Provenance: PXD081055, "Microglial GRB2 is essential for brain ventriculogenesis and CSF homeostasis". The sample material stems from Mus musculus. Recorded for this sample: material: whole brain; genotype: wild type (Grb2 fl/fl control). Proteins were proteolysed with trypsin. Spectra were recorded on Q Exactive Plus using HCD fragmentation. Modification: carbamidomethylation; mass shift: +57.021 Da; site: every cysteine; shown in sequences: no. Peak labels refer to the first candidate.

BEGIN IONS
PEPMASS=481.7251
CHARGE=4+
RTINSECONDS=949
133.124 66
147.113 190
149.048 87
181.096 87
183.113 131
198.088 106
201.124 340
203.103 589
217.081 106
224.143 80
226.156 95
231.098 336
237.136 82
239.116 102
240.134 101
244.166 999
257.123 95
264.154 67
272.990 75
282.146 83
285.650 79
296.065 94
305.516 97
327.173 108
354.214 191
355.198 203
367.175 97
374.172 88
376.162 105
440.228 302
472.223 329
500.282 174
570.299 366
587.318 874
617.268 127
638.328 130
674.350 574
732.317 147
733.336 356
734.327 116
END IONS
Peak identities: 147.113 is y1 | 203.103 is a2 | 217.081 is internal DT | 226.156 is y2-H2O | 231.098 is b2 | 244.166 is y2 | 257.123 is internal QQ | 285.650 is y5-NH3(2+) | 354.214 is y3-H2O | 355.198 is y3-NH3 | 500.282 is y4 | 570.299 is y5-NH3 | 587.318 is y5 | 674.350 is y6 | 732.317 is b6
Candidate peptides: {"TEKEEDKSDTSSSQQPK": "near certain, 99%"}
Modifications: none
Chemical formula: C76H126N22O36
Share of listed intensity explained: 60%
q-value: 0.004
Observed mass: 1922.871 Da
Order not fixed by the main ion series: T1-E2, K3-D6, K7-S11